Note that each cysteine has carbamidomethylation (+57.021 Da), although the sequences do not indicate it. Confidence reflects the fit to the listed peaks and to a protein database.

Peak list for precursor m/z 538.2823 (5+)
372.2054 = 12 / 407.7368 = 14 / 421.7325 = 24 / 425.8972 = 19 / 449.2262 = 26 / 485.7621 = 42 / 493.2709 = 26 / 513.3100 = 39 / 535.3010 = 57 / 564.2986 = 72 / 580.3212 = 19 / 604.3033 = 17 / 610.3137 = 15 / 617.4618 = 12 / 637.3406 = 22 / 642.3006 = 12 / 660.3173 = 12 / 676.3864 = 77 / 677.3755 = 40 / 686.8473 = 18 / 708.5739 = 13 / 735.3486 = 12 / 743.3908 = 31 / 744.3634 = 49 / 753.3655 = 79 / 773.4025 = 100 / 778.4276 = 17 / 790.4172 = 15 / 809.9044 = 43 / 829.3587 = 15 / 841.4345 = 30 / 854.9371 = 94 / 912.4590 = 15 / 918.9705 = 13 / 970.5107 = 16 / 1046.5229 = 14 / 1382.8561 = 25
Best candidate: SNKHLYVQVIDDTKMHTLASASTK
Assignment confidence: 99%
Could also be: n/a
Formula: C116H191N33O38S; Precursor mass error: +0.1 ppm; Cleavages seen: 12 of 23; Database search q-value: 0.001; Residues whose order the peaks leave open: S1-L5, T13-K14, M15-H16, S20-K24
Peak labels:
421.7325 b7 2+
425.8972 y12 3+
449.2262 b4-H2O
485.7621 b8 2+
493.2709 y5
535.3010 b9 2+
564.2986 y6
580.3212 b5
677.3755 y7
686.8473 y13-H2O 2+
743.3908 b6
744.3634 y14-H2O 2+
753.3655 y14 2+
778.4276 y8
809.9044 y15 2+
970.5107 b8
1046.5229 y10

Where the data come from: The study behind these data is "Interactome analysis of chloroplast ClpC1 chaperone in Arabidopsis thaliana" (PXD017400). Sample organism: Arabidopsis thaliana. Experimental condition: material: rosette leaf, StrepTactin affinity eluate. The protein sample was treated with trypsin for digestion. The measurements were made on Q Exactive.